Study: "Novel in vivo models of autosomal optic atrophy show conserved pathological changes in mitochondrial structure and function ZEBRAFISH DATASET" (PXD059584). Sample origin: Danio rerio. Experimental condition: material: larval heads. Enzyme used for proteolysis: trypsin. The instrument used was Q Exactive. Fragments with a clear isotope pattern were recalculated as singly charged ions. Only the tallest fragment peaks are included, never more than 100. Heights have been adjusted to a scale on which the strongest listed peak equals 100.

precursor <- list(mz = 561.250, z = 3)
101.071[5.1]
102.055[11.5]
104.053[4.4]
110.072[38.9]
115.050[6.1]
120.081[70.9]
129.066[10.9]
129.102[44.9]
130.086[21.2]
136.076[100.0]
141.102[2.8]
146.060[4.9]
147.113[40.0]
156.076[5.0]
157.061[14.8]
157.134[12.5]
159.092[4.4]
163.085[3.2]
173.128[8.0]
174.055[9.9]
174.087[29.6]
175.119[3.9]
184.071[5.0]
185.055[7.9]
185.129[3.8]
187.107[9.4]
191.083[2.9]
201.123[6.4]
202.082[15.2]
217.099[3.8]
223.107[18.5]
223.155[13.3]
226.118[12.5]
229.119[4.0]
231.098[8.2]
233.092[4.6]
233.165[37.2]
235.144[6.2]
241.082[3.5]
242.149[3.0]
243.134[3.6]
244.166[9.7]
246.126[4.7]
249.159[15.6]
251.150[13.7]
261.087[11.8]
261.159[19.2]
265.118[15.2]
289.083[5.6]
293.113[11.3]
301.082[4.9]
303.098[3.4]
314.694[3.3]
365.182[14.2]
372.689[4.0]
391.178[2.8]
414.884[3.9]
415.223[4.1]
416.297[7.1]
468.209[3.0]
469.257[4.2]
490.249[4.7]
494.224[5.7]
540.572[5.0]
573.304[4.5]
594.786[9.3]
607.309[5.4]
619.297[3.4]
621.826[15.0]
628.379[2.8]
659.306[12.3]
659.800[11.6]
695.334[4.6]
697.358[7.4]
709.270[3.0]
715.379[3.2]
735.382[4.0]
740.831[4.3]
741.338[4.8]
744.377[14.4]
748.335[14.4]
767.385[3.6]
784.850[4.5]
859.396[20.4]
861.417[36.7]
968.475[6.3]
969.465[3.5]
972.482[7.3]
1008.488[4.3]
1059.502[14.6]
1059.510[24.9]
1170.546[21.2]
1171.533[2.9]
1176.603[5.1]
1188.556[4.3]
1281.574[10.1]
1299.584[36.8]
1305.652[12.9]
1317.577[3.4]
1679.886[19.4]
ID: NSYEESLDHLESMK (confidence 99%)
Monoisotopic mass: 1680.7301 Da
Explained intensity: 44%
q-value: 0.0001
Precursor neutral mass: 1680.728 Da
Residues the ladder does not order: N1-S2, S12-M13
Labelled peaks: 102.055 E immonium, 104.053 M immonium, 110.072 H immonium, 129.102 y1-18, 130.086 y1-17, 136.076 Y immonium, 147.113 y1, 174.087 a2, 184.071 b2-18, 185.055 b2-17, 202.082 b2, 365.182 y3, 372.689 y6^2, 494.224 y4, 594.786 y10^2, 607.309 y5, 659.306 y11^2, 740.831 y12^2, 741.338 y12^2 iso1, 744.377 y6, 859.396 y7, 972.482 y8, 1059.510 y9, 1170.546 y10-18, 1171.533 y10-17, 1188.556 y10, 1299.584 y11-18, 1317.577 b11